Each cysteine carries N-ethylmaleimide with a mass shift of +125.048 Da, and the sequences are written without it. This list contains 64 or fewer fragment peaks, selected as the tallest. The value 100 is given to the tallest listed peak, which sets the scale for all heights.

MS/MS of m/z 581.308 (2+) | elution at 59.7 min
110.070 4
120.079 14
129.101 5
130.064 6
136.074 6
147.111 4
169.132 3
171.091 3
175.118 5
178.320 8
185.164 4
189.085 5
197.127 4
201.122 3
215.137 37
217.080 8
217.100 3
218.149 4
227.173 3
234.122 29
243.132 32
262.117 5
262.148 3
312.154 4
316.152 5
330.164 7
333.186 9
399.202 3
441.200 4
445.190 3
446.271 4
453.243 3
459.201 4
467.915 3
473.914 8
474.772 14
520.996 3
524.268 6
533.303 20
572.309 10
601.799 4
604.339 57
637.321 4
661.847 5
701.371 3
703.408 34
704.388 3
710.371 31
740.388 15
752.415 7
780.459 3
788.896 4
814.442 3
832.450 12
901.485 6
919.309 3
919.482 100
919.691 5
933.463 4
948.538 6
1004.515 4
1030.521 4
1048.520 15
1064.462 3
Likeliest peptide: LESEVASLASR, probability 0.99
Modifications: none; Molecular formula: C48H84N14O19; Monoisotopic mass: 1160.6037 Da; Explained intensity: 60%; Backbone bonds with an ion: 10 of 10; Cleavage: one end was not made by the enzyme; Stretches of unproven order: none
Assigned peaks:
110.070 4 unassigned
120.079 14 unassigned
129.101 5 unassigned
130.064 6 unassigned
136.074 6 unassigned
147.111 4 unassigned
169.132 3 unassigned
171.091 3 unassigned
175.118 5 y1
178.320 8 unassigned
185.164 4 unassigned
189.085 5 int(ES-CO)
197.127 4 unassigned
201.122 3 int(SL)
215.137 37 a2
217.080 8 int(ES)
217.100 3 unassigned
218.149 4 unassigned
227.173 3 unassigned
234.122 29 unassigned
243.132 32 b2
262.117 5 unassigned
262.148 3 y2
312.154 4 b3-H2O
316.152 5 unassigned
330.164 7 b3
333.186 9 y3
399.202 3 unassigned
441.200 4 b4-H2O
445.190 3 int(ESEV)
446.271 4 y4
453.243 3 unassigned
459.201 4 b4
467.915 3 unassigned
473.914 8 unassigned
474.772 14 unassigned
520.996 3 unassigned
524.268 6 unassigned
533.303 20 y5
572.309 10 precursor-H2O++
601.799 4 unassigned
604.339 57 y6
637.321 4 unassigned
661.847 5 unassigned
701.371 3 unassigned
703.408 34 y7
704.388 3 unassigned
710.371 31 unassigned
740.388 15 unassigned
752.415 7 unassigned
780.459 3 unassigned
788.896 4 unassigned
814.442 3 y8-H2O
832.450 12 y8
901.485 6 unassigned
919.309 3 unassigned
919.482 100 y9
919.691 5 unassigned
933.463 4 unassigned
948.538 6 unassigned
1004.515 4 unassigned
1030.521 4 y10-H2O
1048.520 15 y10
1064.462 3 unassigned

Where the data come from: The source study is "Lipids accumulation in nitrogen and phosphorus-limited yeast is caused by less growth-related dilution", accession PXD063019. Species in the dataset: Yarrowia lipolytica and Rhodotorula toruloides. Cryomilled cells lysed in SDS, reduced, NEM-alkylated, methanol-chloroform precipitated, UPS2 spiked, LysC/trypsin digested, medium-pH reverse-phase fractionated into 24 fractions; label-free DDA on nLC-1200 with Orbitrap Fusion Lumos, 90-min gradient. Conditions of this sample: strain: IFO0880; material: cells; method: label-free data-dependent acquisition, Orbitrap Fusion Lumos. The digest was prepared with trypsin. Peptides were fragmented with HCD.